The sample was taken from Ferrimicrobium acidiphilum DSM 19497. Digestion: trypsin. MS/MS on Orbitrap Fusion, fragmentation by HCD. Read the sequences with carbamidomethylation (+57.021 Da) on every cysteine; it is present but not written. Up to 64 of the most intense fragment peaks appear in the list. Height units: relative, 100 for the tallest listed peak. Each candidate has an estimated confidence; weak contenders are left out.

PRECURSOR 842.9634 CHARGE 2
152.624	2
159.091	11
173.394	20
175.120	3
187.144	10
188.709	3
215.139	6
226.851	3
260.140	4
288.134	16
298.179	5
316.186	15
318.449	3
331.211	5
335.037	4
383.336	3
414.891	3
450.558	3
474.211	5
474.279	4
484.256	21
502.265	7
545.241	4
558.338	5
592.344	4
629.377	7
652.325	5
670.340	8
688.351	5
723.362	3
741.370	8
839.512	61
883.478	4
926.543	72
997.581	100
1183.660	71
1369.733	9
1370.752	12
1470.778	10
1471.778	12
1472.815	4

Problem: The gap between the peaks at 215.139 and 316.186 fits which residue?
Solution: The gap comes to 101.047. The residue that fits is threonine (T), residue mass 101.048.

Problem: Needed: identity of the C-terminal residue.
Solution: That is arginine (R).

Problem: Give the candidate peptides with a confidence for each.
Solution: TITWWASPIAQVGVR, 0.99

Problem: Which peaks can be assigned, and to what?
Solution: y1+ at 175.12; y3+ at 331.21; y5+ at 558.34; y6+ at 629.38; y8+ at 839.51; y9+ at 926.54; y10+ at 997.58; y11+ at 1183.66; y11++ at 592.34; y12+ at 1369.73; y13+ at 1470.78; b2+ at 215.14; b3+ at 316.19; b4+ at 502.27; b5+ at 688.35; b3-H2O+ at 298.18; b4-H2O+ at 484.26; b5-H2O+ at 670.34; b6-H2O+ at 741.37; a2+ at 187.14; int(TW-CO) at 260.14; int(TW) at 288.13; int(TWW) at 474.21; imm W at 159.09; y13+ M+1 at 1471.78

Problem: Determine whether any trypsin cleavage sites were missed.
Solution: No.

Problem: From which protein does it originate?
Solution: Putative ABC transporter-binding protein (FEAC_27220, A0A0D8FQH5), residues 51 to 65.

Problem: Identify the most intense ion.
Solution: m/z 997.581 corresponds to y10+, i.e. the last 10 residues (ASPIAQVGVR), charge 1+.